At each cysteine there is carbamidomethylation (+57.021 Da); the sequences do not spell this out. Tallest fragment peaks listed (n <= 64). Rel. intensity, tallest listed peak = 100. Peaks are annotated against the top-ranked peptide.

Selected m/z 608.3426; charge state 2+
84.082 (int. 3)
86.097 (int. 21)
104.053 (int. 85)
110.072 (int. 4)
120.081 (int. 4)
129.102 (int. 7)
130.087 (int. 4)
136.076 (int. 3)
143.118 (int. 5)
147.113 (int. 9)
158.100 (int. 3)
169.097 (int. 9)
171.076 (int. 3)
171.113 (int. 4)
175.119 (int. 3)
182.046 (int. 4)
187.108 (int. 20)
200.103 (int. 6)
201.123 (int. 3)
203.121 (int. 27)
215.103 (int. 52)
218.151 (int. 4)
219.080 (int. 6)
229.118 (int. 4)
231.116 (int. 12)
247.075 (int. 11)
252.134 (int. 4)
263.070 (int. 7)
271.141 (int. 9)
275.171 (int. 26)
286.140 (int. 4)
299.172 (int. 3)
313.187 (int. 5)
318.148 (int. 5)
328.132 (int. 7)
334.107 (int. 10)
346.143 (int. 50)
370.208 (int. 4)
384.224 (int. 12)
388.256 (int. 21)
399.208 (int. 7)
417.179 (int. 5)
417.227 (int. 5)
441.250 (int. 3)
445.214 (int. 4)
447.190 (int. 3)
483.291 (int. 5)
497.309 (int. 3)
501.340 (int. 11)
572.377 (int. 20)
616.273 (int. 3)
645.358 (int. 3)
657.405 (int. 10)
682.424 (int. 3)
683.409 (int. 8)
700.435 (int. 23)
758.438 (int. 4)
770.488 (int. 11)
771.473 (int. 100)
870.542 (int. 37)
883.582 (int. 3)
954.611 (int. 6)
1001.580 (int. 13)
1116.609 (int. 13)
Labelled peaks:
84.082  Imm-K-NH3
86.097  Imm-L/I
104.053  Imm-M
129.102  y1-H2O
130.087  y1-NH3
143.118  int. VA-CO
147.113  y1
171.113  int. VA
187.108  a2
200.103  int. AQ
201.123  y2-NH3
203.121  int. MV-CO
215.103  b2
218.151  y2
219.080  int. DM-CO
231.116  int. MV
247.075  int. DM
271.141  int. AQA
275.171  y3
299.172  int. VAQ
313.187  int. QAL
318.148  a3
328.132  b3-H2O
346.143  b3
370.208  int. VAQA
384.224  int. AQAL
388.256  y4
417.179  int. DMVA
445.214  b4
501.340  y5
572.377  y6
683.409  y7-NH3
700.435  y7
771.473  y8
870.542  y9
1001.580  y10
1116.609  y11
Best hit: VDMVAQALIGAK (confident)
PTMs: none; Calculated monoisotopic mass: 1214.6693 Da; Precursor error: +1.1 ppm; Intensity explained: 84%; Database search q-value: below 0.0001; From protein: NADH-quinone oxidoreductase (nuoG, A0A6L9JWE0); Protein's organism: Photorhabdus laumondii; Precursor neutral mass: 1214.671 Da

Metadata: The sample originates from Photorhabdus laumondii. The proteins underwent trypsin digestion. Data were collected on Q Exactive.